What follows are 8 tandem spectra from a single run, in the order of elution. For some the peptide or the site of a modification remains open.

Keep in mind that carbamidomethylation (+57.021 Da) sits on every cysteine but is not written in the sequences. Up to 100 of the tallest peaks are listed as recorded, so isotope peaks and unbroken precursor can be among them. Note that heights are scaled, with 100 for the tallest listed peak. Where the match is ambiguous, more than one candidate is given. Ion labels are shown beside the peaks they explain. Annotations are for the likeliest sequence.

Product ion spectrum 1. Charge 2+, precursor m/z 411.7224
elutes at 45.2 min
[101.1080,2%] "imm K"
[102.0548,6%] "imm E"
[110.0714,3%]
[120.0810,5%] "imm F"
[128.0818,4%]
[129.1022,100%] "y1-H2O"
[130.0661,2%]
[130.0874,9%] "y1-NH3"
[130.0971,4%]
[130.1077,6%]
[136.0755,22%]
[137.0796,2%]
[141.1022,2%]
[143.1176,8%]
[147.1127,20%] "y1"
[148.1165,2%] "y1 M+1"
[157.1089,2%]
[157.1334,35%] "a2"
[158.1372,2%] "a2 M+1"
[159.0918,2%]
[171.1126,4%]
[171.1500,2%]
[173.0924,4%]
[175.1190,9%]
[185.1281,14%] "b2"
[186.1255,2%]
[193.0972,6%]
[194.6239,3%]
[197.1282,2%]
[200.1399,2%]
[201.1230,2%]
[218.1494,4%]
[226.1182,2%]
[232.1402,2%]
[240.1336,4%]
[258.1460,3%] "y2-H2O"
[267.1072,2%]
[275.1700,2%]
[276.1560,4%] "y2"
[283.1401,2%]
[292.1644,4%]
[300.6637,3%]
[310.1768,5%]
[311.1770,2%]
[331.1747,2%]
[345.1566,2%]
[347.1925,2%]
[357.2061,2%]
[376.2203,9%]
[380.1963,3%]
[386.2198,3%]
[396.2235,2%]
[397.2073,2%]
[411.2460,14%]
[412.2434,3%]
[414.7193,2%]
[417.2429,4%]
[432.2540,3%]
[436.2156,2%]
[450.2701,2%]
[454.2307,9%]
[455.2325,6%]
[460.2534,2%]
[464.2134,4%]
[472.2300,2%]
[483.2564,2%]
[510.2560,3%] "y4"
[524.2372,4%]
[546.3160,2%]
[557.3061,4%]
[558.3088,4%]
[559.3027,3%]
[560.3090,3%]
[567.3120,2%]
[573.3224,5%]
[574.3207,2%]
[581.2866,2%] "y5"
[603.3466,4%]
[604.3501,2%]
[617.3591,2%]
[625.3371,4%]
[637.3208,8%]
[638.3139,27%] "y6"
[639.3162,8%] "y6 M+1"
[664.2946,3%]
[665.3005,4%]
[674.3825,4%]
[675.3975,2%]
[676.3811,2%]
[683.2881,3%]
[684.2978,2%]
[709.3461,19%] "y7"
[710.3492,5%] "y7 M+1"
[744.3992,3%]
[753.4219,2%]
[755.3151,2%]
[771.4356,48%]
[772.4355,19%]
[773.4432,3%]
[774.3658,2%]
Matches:
* LAGASFEK: 0.98
Backbone bonds with an ion: 6 of 7
Measured neutral mass: 821.430 Da
Probably mixed in: IGYKPAGGISAAK [z=3] - 171.1126: b2 | 218.1494: y2 | 376.2203: y4 | 603.3466: y7 | 674.3825: y8 | 744.3992: b8 | 771.4356: y9

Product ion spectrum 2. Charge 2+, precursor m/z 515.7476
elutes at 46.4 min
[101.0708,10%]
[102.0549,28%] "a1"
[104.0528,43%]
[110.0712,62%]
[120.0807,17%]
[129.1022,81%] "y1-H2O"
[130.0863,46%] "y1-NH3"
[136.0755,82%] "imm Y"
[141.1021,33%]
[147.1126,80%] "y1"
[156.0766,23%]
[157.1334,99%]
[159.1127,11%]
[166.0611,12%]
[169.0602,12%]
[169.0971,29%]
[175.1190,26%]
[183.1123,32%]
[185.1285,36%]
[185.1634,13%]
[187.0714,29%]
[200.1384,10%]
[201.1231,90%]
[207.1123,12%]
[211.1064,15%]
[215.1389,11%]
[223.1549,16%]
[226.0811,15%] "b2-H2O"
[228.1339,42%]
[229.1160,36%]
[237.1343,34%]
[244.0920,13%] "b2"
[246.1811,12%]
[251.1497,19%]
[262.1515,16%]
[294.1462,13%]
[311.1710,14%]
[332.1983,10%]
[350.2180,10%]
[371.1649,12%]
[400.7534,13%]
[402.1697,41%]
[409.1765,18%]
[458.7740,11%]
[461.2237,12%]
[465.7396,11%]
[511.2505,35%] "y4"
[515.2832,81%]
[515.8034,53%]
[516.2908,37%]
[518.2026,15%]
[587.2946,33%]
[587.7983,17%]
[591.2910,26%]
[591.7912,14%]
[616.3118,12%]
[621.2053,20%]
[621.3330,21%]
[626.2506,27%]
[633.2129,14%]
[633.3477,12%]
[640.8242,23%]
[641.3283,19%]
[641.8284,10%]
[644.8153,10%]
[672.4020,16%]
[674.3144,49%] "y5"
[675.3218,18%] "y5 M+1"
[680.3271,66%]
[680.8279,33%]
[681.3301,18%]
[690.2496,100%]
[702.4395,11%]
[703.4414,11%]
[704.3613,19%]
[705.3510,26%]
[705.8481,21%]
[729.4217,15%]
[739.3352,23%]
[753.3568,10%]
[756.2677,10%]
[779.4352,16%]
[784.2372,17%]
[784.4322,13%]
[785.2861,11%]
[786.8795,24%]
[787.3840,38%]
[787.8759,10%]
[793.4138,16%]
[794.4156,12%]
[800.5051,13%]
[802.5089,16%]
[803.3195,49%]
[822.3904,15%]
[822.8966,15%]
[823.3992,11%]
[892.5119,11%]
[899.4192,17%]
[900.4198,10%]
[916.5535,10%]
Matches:
* ENIYSNYK: 0.75
Measured neutral mass: 1029.481 Da

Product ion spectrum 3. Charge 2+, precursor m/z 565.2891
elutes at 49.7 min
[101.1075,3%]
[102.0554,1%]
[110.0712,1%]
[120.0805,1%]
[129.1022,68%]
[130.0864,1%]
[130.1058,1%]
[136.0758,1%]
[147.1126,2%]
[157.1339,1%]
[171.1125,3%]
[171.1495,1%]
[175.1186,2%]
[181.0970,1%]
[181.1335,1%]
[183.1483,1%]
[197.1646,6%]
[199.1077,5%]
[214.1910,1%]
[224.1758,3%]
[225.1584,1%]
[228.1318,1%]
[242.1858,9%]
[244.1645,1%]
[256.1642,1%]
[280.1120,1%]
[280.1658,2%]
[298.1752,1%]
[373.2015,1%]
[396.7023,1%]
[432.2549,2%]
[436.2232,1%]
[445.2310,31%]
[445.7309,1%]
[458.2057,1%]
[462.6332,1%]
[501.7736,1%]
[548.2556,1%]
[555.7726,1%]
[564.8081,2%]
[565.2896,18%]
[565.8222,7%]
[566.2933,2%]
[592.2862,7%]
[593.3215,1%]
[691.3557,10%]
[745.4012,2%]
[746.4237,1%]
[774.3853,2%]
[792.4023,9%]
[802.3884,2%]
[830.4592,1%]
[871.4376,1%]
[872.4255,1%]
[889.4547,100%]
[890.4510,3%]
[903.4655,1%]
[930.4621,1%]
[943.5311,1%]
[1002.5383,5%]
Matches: unidentified
Measured neutral mass: 1128.564 Da

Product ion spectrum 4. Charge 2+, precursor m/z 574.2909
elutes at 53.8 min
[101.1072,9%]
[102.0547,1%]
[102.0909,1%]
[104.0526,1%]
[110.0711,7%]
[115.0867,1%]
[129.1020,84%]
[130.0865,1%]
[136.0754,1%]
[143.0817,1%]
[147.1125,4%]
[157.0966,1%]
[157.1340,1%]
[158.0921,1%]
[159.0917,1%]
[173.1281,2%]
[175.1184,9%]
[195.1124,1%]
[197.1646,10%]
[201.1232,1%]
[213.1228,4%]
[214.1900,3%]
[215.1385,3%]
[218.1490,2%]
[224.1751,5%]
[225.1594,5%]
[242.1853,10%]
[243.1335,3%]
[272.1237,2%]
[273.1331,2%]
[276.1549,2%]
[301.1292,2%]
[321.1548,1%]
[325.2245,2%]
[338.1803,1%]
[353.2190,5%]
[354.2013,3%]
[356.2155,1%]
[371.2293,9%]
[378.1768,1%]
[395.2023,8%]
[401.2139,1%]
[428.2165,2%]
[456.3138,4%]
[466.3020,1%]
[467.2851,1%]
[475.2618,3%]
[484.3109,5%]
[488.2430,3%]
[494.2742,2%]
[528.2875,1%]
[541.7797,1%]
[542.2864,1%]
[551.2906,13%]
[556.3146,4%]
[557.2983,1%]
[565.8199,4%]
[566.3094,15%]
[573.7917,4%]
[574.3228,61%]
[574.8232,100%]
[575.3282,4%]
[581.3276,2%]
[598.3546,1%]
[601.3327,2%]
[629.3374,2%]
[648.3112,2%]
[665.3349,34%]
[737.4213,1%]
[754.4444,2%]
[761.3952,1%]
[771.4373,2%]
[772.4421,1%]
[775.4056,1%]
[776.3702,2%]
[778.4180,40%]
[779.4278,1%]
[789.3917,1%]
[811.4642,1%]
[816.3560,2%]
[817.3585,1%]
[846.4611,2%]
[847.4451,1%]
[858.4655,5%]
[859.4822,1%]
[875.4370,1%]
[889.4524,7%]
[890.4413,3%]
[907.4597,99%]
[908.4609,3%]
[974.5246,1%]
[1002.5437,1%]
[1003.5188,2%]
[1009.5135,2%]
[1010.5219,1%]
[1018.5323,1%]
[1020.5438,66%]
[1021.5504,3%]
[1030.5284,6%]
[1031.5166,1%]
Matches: not identified
Measured neutral mass: 1146.567 Da
Seems to contain ions of: KLEINGVGYR [z=2] - 175.1184: y1 | 242.1853: b2 | 338.1803: y2 | 371.2293: b3 | 395.2023: y3 | 484.3109: b4 | 494.2742: y4 | 551.2906: y5 | 598.3546: b5 | 665.3349: y6 | 754.4444: b7 | 778.4180: y7 | 811.4642: b8 | 907.4597: y8 | 974.5246: b9 | 1020.5438: y9

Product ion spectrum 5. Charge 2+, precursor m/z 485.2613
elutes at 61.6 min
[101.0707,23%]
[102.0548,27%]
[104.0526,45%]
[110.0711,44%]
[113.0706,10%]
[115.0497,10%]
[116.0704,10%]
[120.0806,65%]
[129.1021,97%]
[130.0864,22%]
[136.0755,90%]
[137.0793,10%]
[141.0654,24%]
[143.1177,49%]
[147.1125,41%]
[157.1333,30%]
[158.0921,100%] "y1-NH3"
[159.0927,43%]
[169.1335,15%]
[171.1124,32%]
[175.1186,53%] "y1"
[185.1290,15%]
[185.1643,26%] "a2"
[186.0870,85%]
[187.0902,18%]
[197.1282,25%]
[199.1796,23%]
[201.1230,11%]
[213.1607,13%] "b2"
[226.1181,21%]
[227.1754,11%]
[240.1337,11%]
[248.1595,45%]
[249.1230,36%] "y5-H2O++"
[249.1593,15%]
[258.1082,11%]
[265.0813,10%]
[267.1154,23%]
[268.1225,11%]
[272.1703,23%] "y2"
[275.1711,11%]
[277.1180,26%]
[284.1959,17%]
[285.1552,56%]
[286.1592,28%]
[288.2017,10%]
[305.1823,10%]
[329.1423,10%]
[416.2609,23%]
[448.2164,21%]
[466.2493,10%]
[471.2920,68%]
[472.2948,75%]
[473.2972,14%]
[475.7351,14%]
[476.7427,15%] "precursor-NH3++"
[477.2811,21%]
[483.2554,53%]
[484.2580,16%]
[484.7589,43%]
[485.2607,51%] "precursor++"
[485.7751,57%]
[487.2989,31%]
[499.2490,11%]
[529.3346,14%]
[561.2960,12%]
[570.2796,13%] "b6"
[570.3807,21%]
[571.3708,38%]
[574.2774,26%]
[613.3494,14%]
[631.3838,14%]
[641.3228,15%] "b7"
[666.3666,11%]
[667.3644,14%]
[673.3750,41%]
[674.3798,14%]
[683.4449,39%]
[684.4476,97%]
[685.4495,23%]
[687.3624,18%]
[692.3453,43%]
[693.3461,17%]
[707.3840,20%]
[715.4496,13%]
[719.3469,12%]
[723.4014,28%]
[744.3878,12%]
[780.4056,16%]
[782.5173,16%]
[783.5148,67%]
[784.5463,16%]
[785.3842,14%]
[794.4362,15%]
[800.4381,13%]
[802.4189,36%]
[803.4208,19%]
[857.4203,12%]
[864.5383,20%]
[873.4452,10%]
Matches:
* LVNGADAGPR: 0.45
Measured neutral mass: 968.508 Da
Probably mixed in: NAVIVPVGAK [z=2] - 147.1125: y1 | 186.0870: b2 | 275.1711: y3 | 285.1552: b3 | 471.2920: y5 | 683.4449: y7

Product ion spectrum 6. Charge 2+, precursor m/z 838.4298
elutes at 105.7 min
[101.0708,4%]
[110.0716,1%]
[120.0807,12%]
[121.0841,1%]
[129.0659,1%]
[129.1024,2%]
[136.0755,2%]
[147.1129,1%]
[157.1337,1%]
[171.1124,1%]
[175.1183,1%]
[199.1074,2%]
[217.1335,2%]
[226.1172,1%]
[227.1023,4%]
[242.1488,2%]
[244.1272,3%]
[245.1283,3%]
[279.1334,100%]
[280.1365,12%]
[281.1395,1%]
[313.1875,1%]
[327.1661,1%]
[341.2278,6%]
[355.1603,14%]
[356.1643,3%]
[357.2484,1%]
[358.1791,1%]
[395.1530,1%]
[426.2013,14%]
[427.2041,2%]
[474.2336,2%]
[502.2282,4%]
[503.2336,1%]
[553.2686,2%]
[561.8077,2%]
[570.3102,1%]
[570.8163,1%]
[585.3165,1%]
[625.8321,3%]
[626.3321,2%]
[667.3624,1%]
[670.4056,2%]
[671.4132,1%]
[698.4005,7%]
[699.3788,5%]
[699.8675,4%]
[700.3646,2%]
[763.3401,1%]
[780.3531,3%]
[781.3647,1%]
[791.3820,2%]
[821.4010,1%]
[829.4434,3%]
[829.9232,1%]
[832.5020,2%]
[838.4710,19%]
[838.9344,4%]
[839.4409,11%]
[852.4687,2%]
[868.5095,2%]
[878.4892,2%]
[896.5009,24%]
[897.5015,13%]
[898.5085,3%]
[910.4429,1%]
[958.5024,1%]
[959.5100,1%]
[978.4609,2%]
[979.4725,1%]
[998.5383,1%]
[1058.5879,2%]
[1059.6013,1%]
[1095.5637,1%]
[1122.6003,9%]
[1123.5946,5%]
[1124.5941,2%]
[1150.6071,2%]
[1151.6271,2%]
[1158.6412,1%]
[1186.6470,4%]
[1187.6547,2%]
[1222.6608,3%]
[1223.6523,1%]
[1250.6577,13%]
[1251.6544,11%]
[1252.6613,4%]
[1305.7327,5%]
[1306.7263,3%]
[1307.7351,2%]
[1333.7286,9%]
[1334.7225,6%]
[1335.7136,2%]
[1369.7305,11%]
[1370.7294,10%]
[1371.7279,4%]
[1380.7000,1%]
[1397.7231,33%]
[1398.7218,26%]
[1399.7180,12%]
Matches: no reliable match
Measured neutral mass: 1674.845 Da

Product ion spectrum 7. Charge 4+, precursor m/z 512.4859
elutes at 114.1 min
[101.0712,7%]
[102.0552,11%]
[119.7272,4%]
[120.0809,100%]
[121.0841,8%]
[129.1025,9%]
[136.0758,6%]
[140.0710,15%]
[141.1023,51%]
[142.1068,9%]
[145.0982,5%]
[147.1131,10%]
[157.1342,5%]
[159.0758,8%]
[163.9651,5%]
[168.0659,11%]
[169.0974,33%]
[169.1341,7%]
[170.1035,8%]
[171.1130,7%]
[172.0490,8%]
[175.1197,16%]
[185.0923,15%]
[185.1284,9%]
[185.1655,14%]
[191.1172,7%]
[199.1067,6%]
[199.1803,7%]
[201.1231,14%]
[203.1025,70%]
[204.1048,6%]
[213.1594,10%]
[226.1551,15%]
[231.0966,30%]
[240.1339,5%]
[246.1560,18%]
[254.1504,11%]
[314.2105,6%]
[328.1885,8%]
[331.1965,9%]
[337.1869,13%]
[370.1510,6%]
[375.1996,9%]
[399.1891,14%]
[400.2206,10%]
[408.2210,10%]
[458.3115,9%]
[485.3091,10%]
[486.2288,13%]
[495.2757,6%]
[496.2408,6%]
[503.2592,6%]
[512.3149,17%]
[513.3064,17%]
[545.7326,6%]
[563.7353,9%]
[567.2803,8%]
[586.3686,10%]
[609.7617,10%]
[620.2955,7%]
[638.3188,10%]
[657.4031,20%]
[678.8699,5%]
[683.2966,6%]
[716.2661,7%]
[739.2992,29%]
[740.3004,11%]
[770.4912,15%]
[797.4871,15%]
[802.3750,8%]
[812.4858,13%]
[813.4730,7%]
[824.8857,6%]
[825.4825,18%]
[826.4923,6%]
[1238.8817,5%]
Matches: no reliable match
Measured neutral mass: 2045.914 Da

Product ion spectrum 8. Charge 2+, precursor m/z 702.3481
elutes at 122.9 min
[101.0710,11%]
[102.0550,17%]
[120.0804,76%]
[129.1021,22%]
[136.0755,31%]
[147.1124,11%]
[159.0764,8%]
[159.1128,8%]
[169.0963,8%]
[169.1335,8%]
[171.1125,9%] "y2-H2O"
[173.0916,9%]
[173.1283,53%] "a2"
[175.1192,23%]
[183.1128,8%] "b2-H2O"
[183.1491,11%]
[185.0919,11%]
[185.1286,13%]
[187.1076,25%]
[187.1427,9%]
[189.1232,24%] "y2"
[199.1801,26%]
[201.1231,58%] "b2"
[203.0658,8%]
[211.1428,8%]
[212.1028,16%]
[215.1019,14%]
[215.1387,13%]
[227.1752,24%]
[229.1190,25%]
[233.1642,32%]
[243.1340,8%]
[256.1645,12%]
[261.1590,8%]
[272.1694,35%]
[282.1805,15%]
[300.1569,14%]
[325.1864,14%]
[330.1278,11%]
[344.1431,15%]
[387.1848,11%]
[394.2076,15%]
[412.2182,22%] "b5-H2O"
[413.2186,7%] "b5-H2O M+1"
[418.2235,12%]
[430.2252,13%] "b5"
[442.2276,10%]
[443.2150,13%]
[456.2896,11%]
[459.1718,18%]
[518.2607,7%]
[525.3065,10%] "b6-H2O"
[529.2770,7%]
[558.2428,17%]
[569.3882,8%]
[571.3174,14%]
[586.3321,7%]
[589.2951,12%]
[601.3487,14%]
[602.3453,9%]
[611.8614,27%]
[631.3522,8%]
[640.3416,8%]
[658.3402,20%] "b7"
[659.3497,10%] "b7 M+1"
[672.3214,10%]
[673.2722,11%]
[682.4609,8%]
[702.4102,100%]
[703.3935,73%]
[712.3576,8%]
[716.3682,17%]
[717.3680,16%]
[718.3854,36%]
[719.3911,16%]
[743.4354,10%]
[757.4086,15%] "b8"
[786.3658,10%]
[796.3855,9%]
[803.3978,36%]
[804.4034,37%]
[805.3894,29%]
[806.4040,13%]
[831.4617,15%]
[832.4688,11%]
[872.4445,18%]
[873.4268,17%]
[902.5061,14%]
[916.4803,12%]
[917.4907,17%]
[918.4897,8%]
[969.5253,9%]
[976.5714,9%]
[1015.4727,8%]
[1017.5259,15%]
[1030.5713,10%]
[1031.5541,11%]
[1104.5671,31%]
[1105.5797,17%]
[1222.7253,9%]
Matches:
* SIASALDVDLDDVA: 0.95
Backbone bonds with an ion: 5 of 13
Measured neutral mass: 1402.682 Da
Probably mixed in: FLPNLCQVTLISDALNQR [z=3] - 175.1192: y1 | 261.1590: b2 | 716.3682: y6 | 803.3978: y7 | 873.4268: b7 | 916.4803: y8

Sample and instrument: Digestion of the proteins employed trypsin. Fragmentation was carried out by HCD, with Orbitrap Exploris 480 as the instrument.